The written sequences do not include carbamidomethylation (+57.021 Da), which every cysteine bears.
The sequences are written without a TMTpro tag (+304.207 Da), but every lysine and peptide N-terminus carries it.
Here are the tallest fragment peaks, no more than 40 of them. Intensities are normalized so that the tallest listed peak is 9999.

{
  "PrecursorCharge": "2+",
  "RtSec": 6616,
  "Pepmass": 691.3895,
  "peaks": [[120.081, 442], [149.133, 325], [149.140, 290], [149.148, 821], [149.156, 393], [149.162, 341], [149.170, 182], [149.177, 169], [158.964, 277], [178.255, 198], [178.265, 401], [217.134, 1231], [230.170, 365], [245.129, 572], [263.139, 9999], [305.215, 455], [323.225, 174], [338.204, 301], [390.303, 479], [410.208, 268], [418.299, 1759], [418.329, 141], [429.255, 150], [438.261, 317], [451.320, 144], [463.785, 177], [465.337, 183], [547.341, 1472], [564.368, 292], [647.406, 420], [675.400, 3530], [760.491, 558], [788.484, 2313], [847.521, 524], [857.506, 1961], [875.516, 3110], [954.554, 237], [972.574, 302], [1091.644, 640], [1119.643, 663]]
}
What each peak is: 263.14 -> y2 | 410.21 -> y3 | 418.30 -> b1 | 547.34 -> b2 | 675.40 -> b3 | 788.48 -> b4 | 875.52 -> b5 | 972.57 -> b6 | 1119.64 -> b7 | 245.13 -> y2-H2O | 857.51 -> b5-H2O | 954.55 -> b6-H2O | 390.30 -> a1 | 647.41 -> a3 | 760.49 -> a4 | 847.52 -> a5 | 1091.64 -> a7 | 120.08 -> immonium F | 305.22 -> intact tag
ID: LEQISPFPF (confidence 50%) or IEQLSPFPF (confidence 50%)
The sequence fits with Ile and with Leu.
Precursor neutral mass: 1380.764 Da

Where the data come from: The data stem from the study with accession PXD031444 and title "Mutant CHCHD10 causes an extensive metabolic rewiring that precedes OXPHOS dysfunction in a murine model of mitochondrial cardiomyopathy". Material from Mus musculus was analysed. Experimental condition: material: heart. Peptides were produced with trypsin as the protease. Fragmentation by HCD; spectra measured on Orbitrap Fusion Lumos.